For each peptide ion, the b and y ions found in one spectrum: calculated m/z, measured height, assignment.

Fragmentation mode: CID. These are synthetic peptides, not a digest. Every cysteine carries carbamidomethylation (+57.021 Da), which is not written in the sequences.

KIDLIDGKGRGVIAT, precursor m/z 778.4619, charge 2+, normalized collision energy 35
[242.186, 1] b2|[304.187, 1] y3|[337.203, 1] y7++|[357.213, 5] b3|[378.219, 1] b7++|[401.251, 1] y8++|[403.255, 1] y4|[442.266, 3] b8++|[460.277, 1] y5|[470.297, 3] b4
[487.275, 1] y10++|[543.817, 2] y11++|[548.827, 3] b10++|[577.338, 3] b11++|[583.381, 7] b5|[600.359, 3] y12++|[616.378, 4] y6|[626.872, 17] b12++|[657.872, 13] y13++|[673.399, 18] y7
[683.414, 31] b13++|[698.408, 29] b6|[714.414, 25] y14++|[718.933, 100] b14++|[755.430, 9] b7|[801.494, 3] y8|[858.516, 45] y9|[883.525, 10] b8|[940.546, 2] b9|[973.543, 25] y10
[1086.627, 11] y11|[1096.647, 4] b10|[1153.669, 1] b11|[1199.711, 9] y12|[1252.737, 3] b12|[1314.738, 5] y13|[1365.821, 1] b13|[1427.822, 4] y14|[1436.858, 1] b14

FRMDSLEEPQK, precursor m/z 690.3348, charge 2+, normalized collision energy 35
[275.171, 2] y2|[304.177, 2] b2|[319.142, 1] b5++|[372.200, 35] y6++|[372.224, 35] y3|[435.217, 1] b3|[440.205, 2] b7++|[473.230, 1] y8++|[501.267, 13] y4|[504.726, 1] b8++
[550.244, 28] b4|[553.253, 1] b9++|[617.282, 2] b10++|[630.309, 4] y5|[637.276, 2] b5|[743.393, 2] y6|[750.360, 8] b6|[830.425, 26] y7|[879.403, 54] b7|[945.452, 4] y8
[1008.445, 100] b8|[1076.493, 6] y9|[1105.498, 4] b9|[1233.557, 14] b10

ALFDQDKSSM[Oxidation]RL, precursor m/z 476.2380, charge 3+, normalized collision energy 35
[185.128, 6] b2|[261.639, 1] y4++|[288.203, 1] y2|[305.155, 1] y5++|[332.197, 1] b3|[369.202, 1] y6++|[426.716, 1] y7++|[435.238, 1] y3|[447.224, 1] b4|[490.745, 2] y8++
[496.738, 1] b9++|[522.270, 1] y4|[548.259, 7] y9++|[570.255, 1] b10++|[575.282, 1] b5|[609.302, 1] y5|[621.793, 100] y10++|[648.306, 1] b11++|[678.335, 1] y11++|[690.309, 1] b6
[737.397, 1] y6|[818.404, 1] b7|[905.436, 1] b8

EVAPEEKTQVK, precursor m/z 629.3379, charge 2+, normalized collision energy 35
[229.118, 4] b2|[246.181, 2] y2|[300.155, 3] b3|[302.195, 1] y5++|[366.716, 1] y6++|[374.240, 1] y3|[392.198, 1] b7++|[397.208, 1] b4|[431.237, 1] y7++|[442.722, 1] b8++
[475.287, 8] y4|[479.764, 100] y8++|[506.751, 7] b9++|[515.282, 71] y9++|[526.251, 1] b5|[556.285, 1] b10++|[564.817, 8] y10++|[603.382, 9] y5|[655.293, 1] b6|[732.425, 13] y6
[783.388, 1] b7|[861.468, 6] y7|[884.436, 2] b8|[958.520, 47] y8|[1012.495, 3] b9|[1029.557, 12] y9|[1111.563, 5] b10|[1128.626, 1] y10

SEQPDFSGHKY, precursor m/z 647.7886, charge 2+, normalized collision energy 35
[182.081, 1] y1|[217.082, 8] b2|[296.148, 1] y5++|[310.176, 7] y2|[345.140, 12] b3|[369.682, 1] y6++|[427.196, 1] y7++|[442.193, 1] b4|[447.235, 2] y3|[475.722, 4] y8++
[493.204, 1] b9++|[504.257, 4] y4|[539.751, 13] y9++|[557.220, 9] b5|[557.252, 9] b10++|[591.289, 9] y5|[604.273, 2] y10++|[704.289, 3] b6|[738.357, 13] y6|[791.321, 2] b7
[848.342, 1] b8|[853.384, 3] y7|[950.437, 100] y8|[985.401, 9] b9|[1078.495, 4] y9|[1113.496, 1] b10|[1207.538, 1] y10

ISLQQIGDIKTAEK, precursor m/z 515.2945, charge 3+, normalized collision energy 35
[147.113, 1] y1|[174.100, 1] y3++|[201.123, 7] b2|[224.624, 1] y4++|[276.155, 1] y2|[288.671, 1] y5++|[314.207, 1] b3|[345.213, 10] y6++|[347.193, 1] y3|[402.727, 3] y7++
[431.237, 6] y8++|[442.266, 2] b4|[487.779, 6] y9++|[548.822, 1] b10++|[551.809, 9] y10++|[570.325, 2] b5|[576.335, 2] y5|[599.346, 1] b11++|[615.838, 16] y11++|[634.864, 1] b12++
[683.409, 1] b6|[689.419, 2] y6|[699.385, 1] b13++|[715.896, 100] y13++|[740.430, 1] b7|[804.446, 1] y7|[855.457, 3] b8|[861.468, 3] y8|[968.541, 1] b9|[974.552, 1] y9
[1096.636, 1] b10|[1102.610, 1] y10|[1197.684, 1] b11|[1230.669, 1] y11|[1268.721, 1] b12

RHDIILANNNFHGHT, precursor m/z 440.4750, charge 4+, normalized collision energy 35
[120.066, 1] y1|[129.066, 1] y2++|[137.070, 1] b3+++|[147.587, 1] b2++|[151.073, 1] y4+++|[200.096, 1] y5+++|[205.101, 12] b3++|[212.459, 1] b5+++|[226.106, 1] y4++|[238.110, 1] y6+++
[250.154, 1] b6+++|[257.124, 1] y2|[261.643, 31] b4++|[273.833, 1] b7+++|[276.125, 1] y7+++|[294.167, 3] b2|[314.139, 4] y8+++|[314.146, 4] y3|[318.185, 24] b5++|[337.818, 3] y9+++
[356.662, 3] y6++|[374.727, 20] b6++|[375.513, 32] y10+++|[387.876, 3] b10+++|[409.194, 36] b3|[410.245, 28] b7++|[413.207, 19] y11+++|[413.683, 19] y7++|[436.898, 1] b11+++|[450.902, 1] y12+++
[451.205, 6] y4|[467.267, 4] b8++|[470.705, 16] y8++|[482.585, 1] b12+++|[506.223, 55] y9++|[522.278, 68] b4|[524.288, 8] b9++|[562.765, 100] y10++|[581.310, 5] b10++|[598.273, 3] y5
[619.307, 36] y11++|[635.362, 31] b5|[675.849, 4] y12++|[712.316, 1] y6|[723.373, 1] b12++|[733.363, 1] y13++|[748.446, 2] b6|[801.892, 1] y14++|[819.484, 1] b7|[820.414, 1] b14++
[826.359, 1] y7|[933.526, 1] b8|[940.402, 1] y8|[1011.439, 1] y9|[1047.569, 1] b9|[1124.523, 1] y10|[1237.607, 1] y11